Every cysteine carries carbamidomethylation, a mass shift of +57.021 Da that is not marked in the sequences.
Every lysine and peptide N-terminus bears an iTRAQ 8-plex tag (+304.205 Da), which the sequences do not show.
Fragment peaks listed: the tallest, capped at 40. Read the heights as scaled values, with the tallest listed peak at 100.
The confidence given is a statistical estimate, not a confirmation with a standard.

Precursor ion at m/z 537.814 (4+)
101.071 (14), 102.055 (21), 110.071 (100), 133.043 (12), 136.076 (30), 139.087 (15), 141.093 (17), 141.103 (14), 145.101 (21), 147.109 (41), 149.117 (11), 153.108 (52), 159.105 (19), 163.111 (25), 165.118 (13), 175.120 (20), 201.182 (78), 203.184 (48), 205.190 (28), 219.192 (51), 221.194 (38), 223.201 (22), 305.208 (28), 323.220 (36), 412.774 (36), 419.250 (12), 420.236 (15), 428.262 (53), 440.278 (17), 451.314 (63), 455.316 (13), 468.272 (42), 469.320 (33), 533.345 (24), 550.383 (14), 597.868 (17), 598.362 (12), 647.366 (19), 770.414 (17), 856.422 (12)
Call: SKLQEM[+15.9949]EGAVK (very strong)
Elemental formula: C72[13C]21H162N23[15N]3O28S
Matched intensity: 19%
Protein match: Myosin-11 (MYH11, A0A452E5B5)
Protein's organism: Capra hircus
Stretches of unproven order: S1-K2, M6-A9
Annotation: y1 at 451.31 | y2 at 550.38 | b2++ at 412.77 | b3++ at 469.32 | b4++ at 533.35 | b5++ at 597.87 | imm(Q) at 101.07 | imm(E) at 102.06

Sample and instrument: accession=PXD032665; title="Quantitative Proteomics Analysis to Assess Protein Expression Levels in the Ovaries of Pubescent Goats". The sample derives from Capra hircus. Sample details: strain: Anhui white goat; material: ovary; itraq mix: prepubertal and pubertal ovaries. Enzymatic digestion was performed using trypsin. The mass spectrometer used for acquisition was Q Exactive HF.